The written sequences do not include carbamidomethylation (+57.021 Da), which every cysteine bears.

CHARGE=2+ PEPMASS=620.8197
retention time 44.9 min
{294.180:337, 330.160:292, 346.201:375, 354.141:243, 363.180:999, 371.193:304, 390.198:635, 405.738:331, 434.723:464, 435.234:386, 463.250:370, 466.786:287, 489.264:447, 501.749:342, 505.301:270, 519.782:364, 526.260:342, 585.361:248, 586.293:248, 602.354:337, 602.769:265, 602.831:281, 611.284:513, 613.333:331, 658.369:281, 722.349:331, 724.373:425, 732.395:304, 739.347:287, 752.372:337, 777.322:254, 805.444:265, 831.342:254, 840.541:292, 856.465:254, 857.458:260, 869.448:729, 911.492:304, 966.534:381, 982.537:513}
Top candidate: HLVECLVDAGK
Confidence: 90%
Chemical formula: C53H89N15O17S
Monoisotopic mass: 1239.6282 Da
Precursor mass error: -2.7 ppm
Cleavages seen: 3 of 10
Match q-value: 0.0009
Order not fixed by the main ion series: H1-C5, D8-K11
Assignments:
y4	390.20
y5	489.26
y6	602.35
b6	752.37

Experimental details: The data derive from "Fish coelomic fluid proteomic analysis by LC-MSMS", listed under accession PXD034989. Cleaved with trypsin. Run on timsTOF Pro.